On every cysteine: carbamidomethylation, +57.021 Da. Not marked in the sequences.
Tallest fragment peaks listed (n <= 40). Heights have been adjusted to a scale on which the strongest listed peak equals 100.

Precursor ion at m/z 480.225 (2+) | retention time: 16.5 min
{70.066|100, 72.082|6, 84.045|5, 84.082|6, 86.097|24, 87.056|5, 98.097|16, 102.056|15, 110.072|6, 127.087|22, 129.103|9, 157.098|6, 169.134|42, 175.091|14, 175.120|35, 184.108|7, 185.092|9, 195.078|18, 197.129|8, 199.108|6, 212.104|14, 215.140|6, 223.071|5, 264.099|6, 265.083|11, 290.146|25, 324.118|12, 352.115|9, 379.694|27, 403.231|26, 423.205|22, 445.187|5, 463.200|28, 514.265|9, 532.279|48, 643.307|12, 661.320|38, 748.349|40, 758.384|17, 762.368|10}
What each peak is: 175.120 [y1 +R] | 290.146 [y2 +D] | 403.231 [y3 +L] | 532.279 [y4 +E] | 661.320 [y5 +E] | 748.349 [y6 +S] | 423.205 [y7++ +P] | 212.104 [b2 +NP] | 514.265 [y4-H2O] | 643.307 [y5-H2O] | 195.078 [b2-NH3] | 87.056 [a1] | 184.108 [a2] | 157.098 [internal-PS-CO] | 185.092 [internal-PS] | 70.066 [imm(P)] | 84.045 [imm(E-H2O)] | 86.097 [imm(L/I)] | 102.056 [imm(E)]
Top candidate: NPSEELDR (99%)
PTMs: none | Elemental formula: C38H62N12O17 | Share of listed intensity explained: 62% | Cleavages seen: 7 of 7 | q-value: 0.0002 | Protein match: Uncharacterized protein (FUG_LOCUS477315, A0A2H3FI17) | Protein positions: 169-176

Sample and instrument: The material is from Fusarium graminearum. Digestion protease: trypsin. The mass spectrometer was Q Exactive.